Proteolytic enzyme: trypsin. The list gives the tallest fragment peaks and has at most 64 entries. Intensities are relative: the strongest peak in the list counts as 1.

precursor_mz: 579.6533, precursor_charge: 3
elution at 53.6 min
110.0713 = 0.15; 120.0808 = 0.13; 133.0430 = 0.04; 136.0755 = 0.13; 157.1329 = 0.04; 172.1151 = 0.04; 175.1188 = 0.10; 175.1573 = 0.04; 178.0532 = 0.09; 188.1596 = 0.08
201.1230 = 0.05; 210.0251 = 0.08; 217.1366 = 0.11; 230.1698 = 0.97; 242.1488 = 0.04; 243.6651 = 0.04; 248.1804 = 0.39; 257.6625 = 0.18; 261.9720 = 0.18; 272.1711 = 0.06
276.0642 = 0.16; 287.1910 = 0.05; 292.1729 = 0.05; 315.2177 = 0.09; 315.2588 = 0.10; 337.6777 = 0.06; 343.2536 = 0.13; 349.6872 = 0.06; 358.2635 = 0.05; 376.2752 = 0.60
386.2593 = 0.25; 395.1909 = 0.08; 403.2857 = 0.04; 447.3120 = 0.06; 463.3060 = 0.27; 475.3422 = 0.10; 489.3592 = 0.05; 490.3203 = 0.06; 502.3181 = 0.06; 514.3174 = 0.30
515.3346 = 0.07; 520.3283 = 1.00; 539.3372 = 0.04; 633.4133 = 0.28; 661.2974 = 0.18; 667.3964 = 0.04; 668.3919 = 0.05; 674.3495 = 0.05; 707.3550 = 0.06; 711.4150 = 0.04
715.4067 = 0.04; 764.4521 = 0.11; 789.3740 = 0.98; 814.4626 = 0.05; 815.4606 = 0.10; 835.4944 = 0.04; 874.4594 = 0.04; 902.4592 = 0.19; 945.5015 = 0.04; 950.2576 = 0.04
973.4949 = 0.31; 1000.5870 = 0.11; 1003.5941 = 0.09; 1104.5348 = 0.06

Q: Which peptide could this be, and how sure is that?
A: (tmt)-GVQC(cam)DLAMIGSK(tmt) (very strong, 99%)

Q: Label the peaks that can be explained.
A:
* 376.2752 = y1 +K(tmt)
* 463.3060 = y2 +S
* 520.3283 = y3 +G
* 633.4133 = y4 +I
* 764.4521 = y5 +M
* 835.4944 = y6 +A
* 287.1910 = b1 +(tmt)-G
* 386.2593 = b2 +V
* 514.3174 = b3 +Q
* 674.3495 = b4 +C(cam)
* 789.3740 = b5 +D
* 902.4592 = b6 +L
* 973.4949 = b7 +A
* 1104.5348 = b8 +M
* 502.3181 = y3-H2O
* 358.2635 = a2
* 874.4594 = a6
* 945.5015 = a7
* 276.0642 = internal C(cam)D
* 133.0430 = imm. C(cam)
* 230.1698 = tag ion